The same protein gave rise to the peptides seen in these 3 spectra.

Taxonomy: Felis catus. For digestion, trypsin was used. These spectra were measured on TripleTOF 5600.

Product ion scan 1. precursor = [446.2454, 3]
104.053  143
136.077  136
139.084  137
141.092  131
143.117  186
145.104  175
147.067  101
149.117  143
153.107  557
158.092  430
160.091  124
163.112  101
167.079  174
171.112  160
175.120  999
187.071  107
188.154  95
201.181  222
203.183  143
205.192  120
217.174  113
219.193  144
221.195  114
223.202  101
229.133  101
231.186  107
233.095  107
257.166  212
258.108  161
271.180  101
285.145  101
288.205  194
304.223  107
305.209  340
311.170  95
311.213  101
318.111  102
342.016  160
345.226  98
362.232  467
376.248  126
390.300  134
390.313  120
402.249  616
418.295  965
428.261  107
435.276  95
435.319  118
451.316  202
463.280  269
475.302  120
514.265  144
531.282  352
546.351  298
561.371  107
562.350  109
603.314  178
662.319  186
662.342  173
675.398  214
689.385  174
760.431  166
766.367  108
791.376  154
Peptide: (+304.21)-LQEMEGAVR
Confidence: 99%
Runners-up: n/a
Interpreted peaks:
104.053  143 immonium M
136.077  136 n/a
139.084  137 n/a
141.092  131 n/a
143.117  186 n/a
145.104  175 n/a
147.067  101 n/a
149.117  143 n/a
153.107  557 n/a
158.092  430 y1-NH3
160.091  124 n/a
163.112  101 n/a
167.079  174 n/a
171.112  160 n/a
175.120  999 y1
187.071  107 n/a
188.154  95 n/a
201.181  222 n/a
203.183  143 n/a
205.192  120 n/a
217.174  113 n/a
219.193  144 n/a
221.195  114 n/a
223.202  101 n/a
229.133  101 n/a
231.186  107 n/a
233.095  107 n/a
257.166  212 y2-NH3
258.108  161 internal-EGA
271.180  101 n/a
285.145  101 n/a
288.205  194 n/a
304.223  107 n/a
305.209  340 n/a
311.170  95 n/a
311.213  101 n/a
318.111  102 internal-MEG
342.016  160 n/a
345.226  98 y3
362.232  467 n/a
376.248  126 n/a
390.300  134 a1
390.313  120 n/a
402.249  616 y4
418.295  965 b1
428.261  107 n/a
435.276  95 n/a
435.319  118 n/a
451.316  202 n/a
463.280  269 n/a
475.302  120 n/a
514.265  144 y5-NH3
531.282  352 y5
546.351  298 b2
561.371  107 n/a
562.350  109 n/a
603.314  178 n/a
662.319  186 y6
662.342  173 n/a
675.398  214 b3
689.385  174 n/a
760.431  166 n/a
766.367  108 n/a
791.376  154 y7

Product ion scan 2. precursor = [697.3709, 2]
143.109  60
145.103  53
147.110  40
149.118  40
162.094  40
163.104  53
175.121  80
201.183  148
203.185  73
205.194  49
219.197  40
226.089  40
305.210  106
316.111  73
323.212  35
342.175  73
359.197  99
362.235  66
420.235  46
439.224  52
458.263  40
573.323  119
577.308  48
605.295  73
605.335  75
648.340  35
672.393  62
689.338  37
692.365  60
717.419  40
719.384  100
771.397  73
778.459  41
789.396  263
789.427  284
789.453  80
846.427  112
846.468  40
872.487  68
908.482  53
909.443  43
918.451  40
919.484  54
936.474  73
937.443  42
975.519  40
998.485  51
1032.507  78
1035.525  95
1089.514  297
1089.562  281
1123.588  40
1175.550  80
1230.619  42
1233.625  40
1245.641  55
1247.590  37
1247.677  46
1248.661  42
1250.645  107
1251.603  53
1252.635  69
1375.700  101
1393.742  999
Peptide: (+304.21)-GNEPSFVPSR
Confidence: 99%
Runners-up: n/a
Interpreted peaks:
143.109  60 n/a
145.103  53 n/a
147.110  40 n/a
149.118  40 n/a
162.094  40 n/a
163.104  53 n/a
175.121  80 y1
201.183  148 n/a
203.185  73 n/a
205.194  49 n/a
219.197  40 n/a
226.089  40 n/a
305.210  106 tag ion
316.111  73 n/a
323.212  35 n/a
342.175  73 y3-NH3
359.197  99 y3
362.235  66 b1
420.235  46 n/a
439.224  52 n/a
458.263  40 b2-H2O
573.323  119 n/a
577.308  48 n/a
605.295  73 n/a
605.335  75 y5
648.340  35 n/a
672.393  62 n/a
689.338  37 n/a
692.365  60 y6
717.419  40 n/a
719.384  100 n/a
771.397  73 b5-H2O
778.459  41 n/a
789.396  263 b5
789.427  284 y7
789.453  80 n/a
846.427  112 n/a
846.468  40 n/a
872.487  68 n/a
908.482  53 n/a
909.443  43 n/a
918.451  40 y8
919.484  54 n/a
936.474  73 b6
937.443  42 n/a
975.519  40 n/a
998.485  51 n/a
1032.507  78 y9
1035.525  95 b7
1089.514  297 n/a
1089.562  281 n/a
1123.588  40 n/a
1175.550  80 n/a
1230.619  42 n/a
1233.625  40 n/a
1245.641  55 n/a
1247.590  37 n/a
1247.677  46 n/a
1248.661  42 n/a
1250.645  107 n/a
1251.603  53 n/a
1252.635  69 n/a
1375.700  101 n/a
1393.742  999 n/a

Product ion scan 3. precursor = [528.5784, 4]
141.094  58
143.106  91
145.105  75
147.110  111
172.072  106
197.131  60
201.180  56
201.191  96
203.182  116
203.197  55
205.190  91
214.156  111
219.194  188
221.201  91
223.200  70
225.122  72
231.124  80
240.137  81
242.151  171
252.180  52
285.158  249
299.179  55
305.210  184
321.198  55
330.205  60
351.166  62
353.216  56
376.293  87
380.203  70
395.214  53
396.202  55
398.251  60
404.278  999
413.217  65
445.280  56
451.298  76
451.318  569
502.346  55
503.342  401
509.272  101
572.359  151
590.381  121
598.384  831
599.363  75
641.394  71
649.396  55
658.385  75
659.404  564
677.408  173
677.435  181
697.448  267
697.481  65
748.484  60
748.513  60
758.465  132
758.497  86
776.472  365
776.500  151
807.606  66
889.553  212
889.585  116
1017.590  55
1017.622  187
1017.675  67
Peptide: (+304.21)-VVSSVLQLGNIVFK(+304.21)
Confidence: 99%
Runners-up: n/a
Interpreted peaks:
141.094  58 n/a
143.106  91 n/a
145.105  75 n/a
147.110  111 n/a
172.072  106 internal-GN
197.131  60 n/a
201.180  56 n/a
201.191  96 n/a
203.182  116 n/a
203.197  55 n/a
205.190  91 n/a
214.156  111 n/a
219.194  188 n/a
221.201  91 n/a
223.200  70 n/a
225.122  72 n/a
231.124  80 n/a
240.137  81 n/a
242.151  171 n/a
252.180  52 n/a
285.158  249 n/a
299.179  55 n/a
305.210  184 tag ion
321.198  55 n/a
330.205  60 n/a
351.166  62 n/a
353.216  56 n/a
376.293  87 a1
380.203  70 n/a
395.214  53 n/a
396.202  55 n/a
398.251  60 n/a
404.278  999 b1
413.217  65 n/a
445.280  56 n/a
451.298  76 n/a
451.318  569 y1
502.346  55 n/a
503.342  401 b2
509.272  101 n/a
572.359  151 b3-H2O
590.381  121 b3
598.384  831 y2
599.363  75 n/a
641.394  71 n/a
649.396  55 n/a
658.385  75 n/a
659.404  564 b4-H2O
677.408  173 b4
677.435  181 n/a
697.448  267 y3
697.481  65 n/a
748.484  60 a5
748.513  60 n/a
758.465  132 b5-H2O
758.497  86 n/a
776.472  365 b5
776.500  151 n/a
807.606  66 n/a
889.553  212 b6
889.585  116 n/a
1017.590  55 n/a
1017.622  187 b7
1017.675  67 n/a

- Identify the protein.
  Myosin heavy chain 11 (MYH11, A0ABI7XLU1).